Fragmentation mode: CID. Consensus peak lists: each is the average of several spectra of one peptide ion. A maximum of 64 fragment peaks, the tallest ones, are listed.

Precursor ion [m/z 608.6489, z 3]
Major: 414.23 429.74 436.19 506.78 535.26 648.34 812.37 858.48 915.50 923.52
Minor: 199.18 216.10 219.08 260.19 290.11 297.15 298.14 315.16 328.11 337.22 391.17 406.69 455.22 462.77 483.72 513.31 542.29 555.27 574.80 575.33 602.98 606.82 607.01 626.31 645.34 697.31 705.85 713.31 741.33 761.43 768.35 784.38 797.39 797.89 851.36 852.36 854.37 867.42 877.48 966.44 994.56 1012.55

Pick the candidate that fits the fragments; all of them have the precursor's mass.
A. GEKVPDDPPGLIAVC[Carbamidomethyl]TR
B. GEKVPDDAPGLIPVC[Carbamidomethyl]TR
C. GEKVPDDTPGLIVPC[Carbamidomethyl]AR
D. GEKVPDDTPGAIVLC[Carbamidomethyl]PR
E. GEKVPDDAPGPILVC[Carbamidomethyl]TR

E - GEKVPDDAPGPILVC[Carbamidomethyl]TR. Match counts for b and y ions: 9 for A, 19 for B, 7 for C, 6 for D and 21 for E.

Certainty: 99%
Matched peaks: 506.78 (y9++) | 429.74 (y7++) | 648.34 (y5) | 812.37 (b8) | 535.26 (y4) | 915.50 (y8) | 858.48 (y7) | 414.23 (b4) | 436.19 (y3) | 966.44 (b10) | 406.69 (b8++) | 705.85 (y13++) | 1012.55 (y9) | 761.43 (y6) | 741.33 (b7) | 328.11 (int. PDD) | 645.34 (b13++) | 483.72 (b10++) | 626.31 (b6) | 455.22 (b9++) | 784.38 (a8) | 542.29 (y10++) | 315.16 (b3) | 298.14 (b3-NH3) | 297.15 (b3-H2O)